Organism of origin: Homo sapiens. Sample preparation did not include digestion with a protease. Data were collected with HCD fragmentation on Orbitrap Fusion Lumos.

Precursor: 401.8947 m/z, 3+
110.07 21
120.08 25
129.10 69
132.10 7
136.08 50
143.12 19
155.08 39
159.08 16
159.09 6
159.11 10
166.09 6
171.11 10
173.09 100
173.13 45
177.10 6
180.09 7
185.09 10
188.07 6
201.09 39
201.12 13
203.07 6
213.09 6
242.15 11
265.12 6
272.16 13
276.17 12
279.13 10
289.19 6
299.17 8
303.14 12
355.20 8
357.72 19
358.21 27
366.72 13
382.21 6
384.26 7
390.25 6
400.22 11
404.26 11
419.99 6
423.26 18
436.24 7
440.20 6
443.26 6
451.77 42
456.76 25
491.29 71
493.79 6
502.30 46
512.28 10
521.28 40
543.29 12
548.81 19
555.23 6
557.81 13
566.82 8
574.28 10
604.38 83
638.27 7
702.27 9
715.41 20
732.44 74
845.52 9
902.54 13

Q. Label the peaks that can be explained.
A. [(276.17, "y2 +RT"), (404.26, "y3 +K"), (491.29, "y4 +S"), (604.38, "y5 +L"), (732.44, "y6 +Q"), (366.72, "y6²⁺"), (845.52, "y7 +L"), (423.26, "y7²⁺"), (902.54, "y8 +G"), (451.77, "y8²⁺"), (502.30, "y9²⁺ +T"), (566.82, "y10²⁺ +E"), (201.09, "b2 +AE"), (715.41, "y6-NH3"), (357.72, "y6-H2O²⁺"), (358.21, "y6-NH3²⁺"), (443.26, "y8-NH3²⁺"), (493.79, "y9-NH3²⁺"), (557.81, "y10-H2O²⁺"), (173.09, "a2"), (143.12, "GL-CO internal"), (159.08, "TG internal"), (171.11, "GL internal"), (173.13, "LS-CO internal"), (201.12, "LS internal"), (242.15, "LQ internal"), (272.16, "TGL internal"), (299.17, "GLQ internal"), (400.22, "TGLQ internal")]

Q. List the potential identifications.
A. AETGLQLSKRT
P(correct): 0.99

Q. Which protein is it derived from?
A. Acyl-CoA dehydrogenase family member 11 (ACAD11, Q709F0), residues 348 to 358.

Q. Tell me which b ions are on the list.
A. b2.

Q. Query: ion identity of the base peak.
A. The ion a2 accounts for m/z 173.09: the first 2 residues (AE), charge 1+, minus CO.

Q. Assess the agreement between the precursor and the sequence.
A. The mass error is +0.3 ppm, as the calculated m/z is 401.8946.